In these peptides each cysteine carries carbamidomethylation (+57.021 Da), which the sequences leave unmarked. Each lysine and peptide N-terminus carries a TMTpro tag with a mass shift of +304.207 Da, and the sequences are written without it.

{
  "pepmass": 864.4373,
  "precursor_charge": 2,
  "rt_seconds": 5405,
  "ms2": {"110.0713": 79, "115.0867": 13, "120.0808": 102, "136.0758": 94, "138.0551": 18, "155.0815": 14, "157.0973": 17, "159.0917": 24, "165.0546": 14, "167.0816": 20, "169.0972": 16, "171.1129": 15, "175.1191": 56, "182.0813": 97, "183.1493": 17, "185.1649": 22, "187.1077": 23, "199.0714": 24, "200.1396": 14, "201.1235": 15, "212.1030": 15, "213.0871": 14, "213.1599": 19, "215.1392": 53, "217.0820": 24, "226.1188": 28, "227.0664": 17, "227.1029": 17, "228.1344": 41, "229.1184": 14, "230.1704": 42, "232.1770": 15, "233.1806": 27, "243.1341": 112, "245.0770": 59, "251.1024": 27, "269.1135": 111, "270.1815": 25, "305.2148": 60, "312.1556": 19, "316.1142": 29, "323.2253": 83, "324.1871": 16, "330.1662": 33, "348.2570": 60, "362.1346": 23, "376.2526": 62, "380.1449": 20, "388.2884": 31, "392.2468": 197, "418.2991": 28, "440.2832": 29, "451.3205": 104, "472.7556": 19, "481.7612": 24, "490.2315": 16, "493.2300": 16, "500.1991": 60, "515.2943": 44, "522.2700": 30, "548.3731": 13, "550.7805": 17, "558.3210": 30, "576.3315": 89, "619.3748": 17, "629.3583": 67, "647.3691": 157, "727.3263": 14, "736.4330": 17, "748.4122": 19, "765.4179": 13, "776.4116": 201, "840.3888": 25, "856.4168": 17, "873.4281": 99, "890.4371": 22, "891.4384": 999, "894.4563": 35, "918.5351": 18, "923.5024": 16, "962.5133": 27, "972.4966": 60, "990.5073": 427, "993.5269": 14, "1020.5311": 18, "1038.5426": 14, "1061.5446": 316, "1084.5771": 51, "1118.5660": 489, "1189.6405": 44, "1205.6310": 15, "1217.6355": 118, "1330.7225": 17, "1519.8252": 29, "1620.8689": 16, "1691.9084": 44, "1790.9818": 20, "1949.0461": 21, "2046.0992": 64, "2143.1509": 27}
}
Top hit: SPSAEDVAGVLESY
Est. probability: 99%
Chemical formula: C69[13C]7H119N15[15N]2O28; Species: Rattus norvegicus; Order not fixed by the main ion series: P2-S3
Fragment matches: y1 at 182.08, y2 at 269.11, b1 at 392.25, b3 at 576.33, b4 at 647.37, b5 at 776.41, b6 at 891.44, b7 at 990.51, b8 at 1061.54, b9 at 1118.57, b10 at 1217.64, b11 at 1330.72, y2-H2O at 251.10, y3-H2O at 380.14, y4-H2O at 493.23, b3-H2O at 558.32, b4-H2O at 629.36, b6-H2O at 873.43, b7-H2O at 972.50, a4 at 619.37, a5 at 748.41, a7 at 962.51, a10 at 1189.64, internal-GV at 157.10, internal-VA at 171.11, internal-VL-CO at 185.16, internal-ES-H2O at 199.07, internal-VL at 213.16, internal-LE-CO at 215.14, internal-ES at 217.08, internal-ED-H2O at 227.07, internal-VAG at 228.13, internal-LE at 243.13, internal-ED at 245.08, internal-GVL at 270.18, internal-LES-H2O at 312.16, internal-AED at 316.11, internal-LES at 330.17, internal-PSAED at 500.20, immonium Y at 136.08, whole tag at 305.21

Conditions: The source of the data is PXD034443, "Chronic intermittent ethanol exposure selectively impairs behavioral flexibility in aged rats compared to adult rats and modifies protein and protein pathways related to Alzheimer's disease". The biological material was derived from Rattus norvegicus. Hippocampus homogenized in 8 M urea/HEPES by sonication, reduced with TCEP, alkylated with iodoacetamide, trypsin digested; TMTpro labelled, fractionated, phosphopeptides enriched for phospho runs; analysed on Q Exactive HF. The sample: material: hippocampus; time: aged (70 weeks old at start); tmt mix: ethanol gavage and water gavage rats; fraction: 13. Protein digestion was performed with trypsin. Instrument: Q Exactive HF.